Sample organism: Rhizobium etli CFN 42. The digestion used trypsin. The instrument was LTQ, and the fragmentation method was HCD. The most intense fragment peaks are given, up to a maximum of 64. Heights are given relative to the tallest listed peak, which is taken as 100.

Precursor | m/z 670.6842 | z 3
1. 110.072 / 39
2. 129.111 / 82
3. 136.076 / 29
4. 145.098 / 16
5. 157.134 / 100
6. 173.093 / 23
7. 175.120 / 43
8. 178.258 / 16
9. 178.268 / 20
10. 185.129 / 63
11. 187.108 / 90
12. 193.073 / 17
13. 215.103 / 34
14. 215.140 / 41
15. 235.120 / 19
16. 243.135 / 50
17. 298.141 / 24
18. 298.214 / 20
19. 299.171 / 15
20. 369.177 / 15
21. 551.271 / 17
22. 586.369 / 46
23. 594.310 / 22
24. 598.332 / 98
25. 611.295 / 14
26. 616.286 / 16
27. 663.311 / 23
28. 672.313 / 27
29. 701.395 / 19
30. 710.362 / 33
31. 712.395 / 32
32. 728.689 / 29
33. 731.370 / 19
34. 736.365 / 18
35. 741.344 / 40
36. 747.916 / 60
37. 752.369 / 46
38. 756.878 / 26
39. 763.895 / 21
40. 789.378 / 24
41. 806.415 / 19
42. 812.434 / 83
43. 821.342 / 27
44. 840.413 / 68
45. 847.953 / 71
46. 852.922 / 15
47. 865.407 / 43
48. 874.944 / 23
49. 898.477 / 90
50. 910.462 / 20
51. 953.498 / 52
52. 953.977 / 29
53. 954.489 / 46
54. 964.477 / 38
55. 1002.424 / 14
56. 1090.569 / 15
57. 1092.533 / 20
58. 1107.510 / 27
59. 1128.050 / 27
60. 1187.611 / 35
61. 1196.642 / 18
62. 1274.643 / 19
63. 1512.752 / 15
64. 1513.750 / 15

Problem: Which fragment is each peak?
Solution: 175.12: y1+ +R, 586.37: y6+, 701.40: y7+ +D, 1196.64: y12+, 712.40: y14++ +AR, 747.92: y15++ +A, 812.43: y16++ +E, 847.95: y17++ +A, 898.48: y18++ +T, 215.10: b2+ +DV, 298.14: b3-H2O+, 369.18: b4-H2O+, 187.11: a2+

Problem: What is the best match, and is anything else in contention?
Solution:
* DVTAEAARPAAQQDGAILGR | 99%
Probably mixed in: ALLEAGGYSAHVHTSPHLVNWHER [z=4] - 185.13: b2+, 298.21: b3+, 741.34: y5+, 840.41: y6+, 953.50: y7+, 1187.61: y9+, 1274.64: y10+, 1512.75: y12+